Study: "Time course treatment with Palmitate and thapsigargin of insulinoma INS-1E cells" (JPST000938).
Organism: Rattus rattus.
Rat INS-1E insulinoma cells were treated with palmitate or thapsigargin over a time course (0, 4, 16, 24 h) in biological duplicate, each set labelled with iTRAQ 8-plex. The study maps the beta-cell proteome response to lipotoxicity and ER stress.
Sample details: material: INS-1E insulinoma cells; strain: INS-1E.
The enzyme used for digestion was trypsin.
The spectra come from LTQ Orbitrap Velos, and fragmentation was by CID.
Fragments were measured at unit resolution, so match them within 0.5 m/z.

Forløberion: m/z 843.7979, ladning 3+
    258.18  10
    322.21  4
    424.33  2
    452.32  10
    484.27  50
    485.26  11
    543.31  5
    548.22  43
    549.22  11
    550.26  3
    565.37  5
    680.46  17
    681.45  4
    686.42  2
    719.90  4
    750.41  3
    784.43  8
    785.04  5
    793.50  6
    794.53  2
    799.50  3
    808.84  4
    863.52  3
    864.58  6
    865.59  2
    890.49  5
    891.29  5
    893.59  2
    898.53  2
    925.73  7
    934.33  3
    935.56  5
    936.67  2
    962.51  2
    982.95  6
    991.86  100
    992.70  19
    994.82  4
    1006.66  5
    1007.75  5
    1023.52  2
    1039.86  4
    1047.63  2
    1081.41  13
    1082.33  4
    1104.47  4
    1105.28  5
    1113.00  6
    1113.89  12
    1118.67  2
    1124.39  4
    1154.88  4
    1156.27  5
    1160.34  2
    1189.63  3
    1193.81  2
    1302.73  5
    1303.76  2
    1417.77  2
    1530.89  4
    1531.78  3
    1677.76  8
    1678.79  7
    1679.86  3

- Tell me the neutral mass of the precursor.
  Neutral mass: 2528.372 Da; formula: (m/z − 1.00728) × 3.

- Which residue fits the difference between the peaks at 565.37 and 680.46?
  Difference 115.09, in line with aspartate (D) (residue mass 115.03).

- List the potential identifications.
  1. [+304.2054]-FIDIAAAK[+304.2054]EVLSDPEM[+15.9949]R (0.99)

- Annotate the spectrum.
  322.21 (y2) | 548.22 (y4) | 750.41 (y6) | 863.52 (y7) | 962.51 (y8) | 452.32 (b1) | 565.37 (b2) | 680.46 (b3) | 793.50 (b4) | 864.58 (b5) | 935.56 (b6) | 1006.66 (b7) | 719.90 (b8 2+) | 784.43 (b9 2+) | 890.49 (b11 2+) | 934.33 (b12 2+) | 991.86 (b13 2+) | 424.33 (a1) | 549.22 (y4 isotope) | 681.45 (b3 isotope) | 794.53 (b4 isotope) | 865.59 (b5 isotope) | 936.67 (b6 isotope)

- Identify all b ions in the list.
  b1, b2, b3, b4, b5, b6, b7, b8, b9, b11, b12 and b13.

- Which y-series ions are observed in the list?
  y2, y4, y6, y7 and y8.

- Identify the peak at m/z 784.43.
  m/z 784.43 is assigned as b9 2+, that is, the first 9 residues (FIDIAAAKE), charge 2+.

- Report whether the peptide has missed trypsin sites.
  Yes, 1: after K8.